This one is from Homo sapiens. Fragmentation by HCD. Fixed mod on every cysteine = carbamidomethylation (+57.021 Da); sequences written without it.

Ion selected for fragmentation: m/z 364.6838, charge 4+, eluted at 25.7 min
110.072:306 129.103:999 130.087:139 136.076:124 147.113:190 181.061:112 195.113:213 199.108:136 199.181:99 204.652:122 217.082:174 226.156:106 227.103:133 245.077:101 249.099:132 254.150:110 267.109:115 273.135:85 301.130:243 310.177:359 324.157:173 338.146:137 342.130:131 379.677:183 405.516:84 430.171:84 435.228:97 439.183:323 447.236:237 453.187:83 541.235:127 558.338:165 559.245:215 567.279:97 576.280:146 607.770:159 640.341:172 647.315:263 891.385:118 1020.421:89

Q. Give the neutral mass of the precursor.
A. Take the m/z, subtract 1.00728, multiply what remains by 4, and you get 1454.706 Da.

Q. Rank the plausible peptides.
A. LKPPEDEAEHYK
Reliability: very strong
Other contenders: nothing close

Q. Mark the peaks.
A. 110.07 is imm(H) | 129.10 is y1-H2O | 130.09 is y1-NH3 | 136.08 is imm(Y) | 147.11 is y1 | 310.18 is y2 | 324.16 is y5^2+ | 338.15 is int. AEH | 342.13 is int. PED | 379.68 is y6-H2O^2+ | 405.52 is y10^3+ | 430.17 is int. EHY | 439.18 is int. PPED | 447.24 is y3 | 559.25 is y9^2+ | 576.28 is y4 | 607.77 is y10^2+ | 647.32 is y5 | 891.39 is y7 | 1020.42 is y8

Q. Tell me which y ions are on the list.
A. y1, y2, y3, y4, y5, y7, y8, y9 and y10.

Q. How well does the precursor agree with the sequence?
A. m/z calculated: 364.6833. Resulting error: +1.3 ppm.

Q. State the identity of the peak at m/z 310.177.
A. The signal at m/z 310.177 corresponds to y2, namely the last 2 residues (YK), charge 1+.